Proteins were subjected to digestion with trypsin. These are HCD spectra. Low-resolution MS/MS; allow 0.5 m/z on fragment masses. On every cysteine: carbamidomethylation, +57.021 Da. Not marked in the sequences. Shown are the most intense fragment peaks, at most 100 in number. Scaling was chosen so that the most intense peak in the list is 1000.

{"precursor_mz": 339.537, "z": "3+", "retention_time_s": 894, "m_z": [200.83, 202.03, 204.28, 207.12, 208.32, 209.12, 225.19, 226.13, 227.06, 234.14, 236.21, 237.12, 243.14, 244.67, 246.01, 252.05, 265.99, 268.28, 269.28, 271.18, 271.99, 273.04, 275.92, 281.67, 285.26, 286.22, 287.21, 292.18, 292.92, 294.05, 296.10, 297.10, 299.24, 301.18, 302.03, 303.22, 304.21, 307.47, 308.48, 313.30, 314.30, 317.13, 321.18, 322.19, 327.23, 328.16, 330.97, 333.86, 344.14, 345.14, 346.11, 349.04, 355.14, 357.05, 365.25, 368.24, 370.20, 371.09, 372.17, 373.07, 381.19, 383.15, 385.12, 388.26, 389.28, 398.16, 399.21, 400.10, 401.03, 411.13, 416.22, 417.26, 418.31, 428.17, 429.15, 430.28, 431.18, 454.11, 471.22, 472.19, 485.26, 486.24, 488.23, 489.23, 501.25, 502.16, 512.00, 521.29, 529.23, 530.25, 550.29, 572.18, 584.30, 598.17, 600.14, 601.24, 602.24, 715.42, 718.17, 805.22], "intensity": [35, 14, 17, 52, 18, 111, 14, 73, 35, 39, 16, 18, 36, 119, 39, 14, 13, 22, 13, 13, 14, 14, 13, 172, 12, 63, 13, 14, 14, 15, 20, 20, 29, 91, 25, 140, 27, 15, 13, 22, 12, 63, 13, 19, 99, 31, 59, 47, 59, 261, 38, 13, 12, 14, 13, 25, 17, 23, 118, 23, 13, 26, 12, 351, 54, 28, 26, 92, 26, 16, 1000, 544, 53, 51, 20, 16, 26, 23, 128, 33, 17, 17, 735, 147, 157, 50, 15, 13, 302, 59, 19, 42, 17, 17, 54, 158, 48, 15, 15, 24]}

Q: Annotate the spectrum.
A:
ion	m/z
y2+	303.22
y3+	417.26
y4+	488.23
y4++	244.67
y5+	601.24
b3+	345.14
b4+	416.22
b5+	529.23
y3-NH3+	400.10
y4-NH3+	471.22
b2-H2O+	226.13
b3-H2O+	327.23
b4-H2O+	398.16
a3+	317.13
b8+++ or y8-H2O+++	281.67
y5++ or b6++	301.18
y3-NH3+ iso1	401.03
y3+ iso1	418.31
y4-NH3+ iso1	472.19
y4+ iso1	489.23
b5+ iso1	530.25
y5+ iso1	602.24

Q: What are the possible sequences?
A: RSTALANKR
Match probability: 99%
Other candidates: -

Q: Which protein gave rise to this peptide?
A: Fumarate hydratase class II (fumC, P07343), residues 52 to 60.

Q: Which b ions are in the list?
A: b3, b4 and b5.

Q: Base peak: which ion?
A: The m/z 416.22 peak is b4+, meaning the first 4 residues (RSTA), charge 1+.